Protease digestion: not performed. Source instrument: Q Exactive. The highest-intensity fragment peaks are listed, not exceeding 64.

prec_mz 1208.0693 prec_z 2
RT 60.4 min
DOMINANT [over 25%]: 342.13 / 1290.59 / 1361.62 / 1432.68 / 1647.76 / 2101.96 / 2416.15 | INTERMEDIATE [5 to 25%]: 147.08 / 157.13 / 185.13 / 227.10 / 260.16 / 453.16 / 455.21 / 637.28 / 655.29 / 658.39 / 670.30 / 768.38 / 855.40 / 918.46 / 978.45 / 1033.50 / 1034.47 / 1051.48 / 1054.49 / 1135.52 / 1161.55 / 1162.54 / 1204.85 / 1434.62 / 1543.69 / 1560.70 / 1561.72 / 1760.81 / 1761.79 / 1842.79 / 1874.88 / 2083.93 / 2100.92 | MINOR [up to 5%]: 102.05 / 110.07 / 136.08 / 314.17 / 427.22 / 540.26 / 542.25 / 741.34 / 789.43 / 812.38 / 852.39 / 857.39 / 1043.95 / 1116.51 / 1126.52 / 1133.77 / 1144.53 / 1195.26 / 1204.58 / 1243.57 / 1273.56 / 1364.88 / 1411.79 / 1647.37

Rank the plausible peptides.
ALEPEDLSQAAEQDEMRLELQ (high)

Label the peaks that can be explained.
immonium E: 102.05
y1: 147.08
a2: 157.13
b2: 185.13
EP internal: 227.10
y2: 260.16
b3: 314.17
PED internal: 342.13
PEDL internal: 455.21
b5: 540.26
PEDLS internal: 542.25
b6-H2O: 637.28
b6: 655.29
y5: 658.39
PEDLSQ internal: 670.30
b7: 768.38
y6: 789.43
b8: 855.40
y7: 918.46
y8: 1033.50
y18^2+: 1051.48
b10: 1054.49
b20-NH3^2+: 1126.52
y9-NH3: 1144.53
y9: 1161.55
y10-NH3: 1273.56
y10: 1290.59
y11: 1361.62
y12: 1432.68
y13-NH3: 1543.69
y14: 1647.76
y18-H2O: 2083.93
y18: 2101.96

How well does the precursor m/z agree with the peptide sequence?
The calculated value is m/z 1208.0708, and the resulting error is -1.3 ppm.

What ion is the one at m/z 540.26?
Identity of m/z 540.26: b5 - the first 5 residues (ALEPE), charge 1+.

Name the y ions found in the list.
y1, y2, y5, y6, y7, y8, y9, y10, y11, y12, y14 and y18.

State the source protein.
Somatostatin (SST, P61278, Homo sapiens), residues 67 to 87.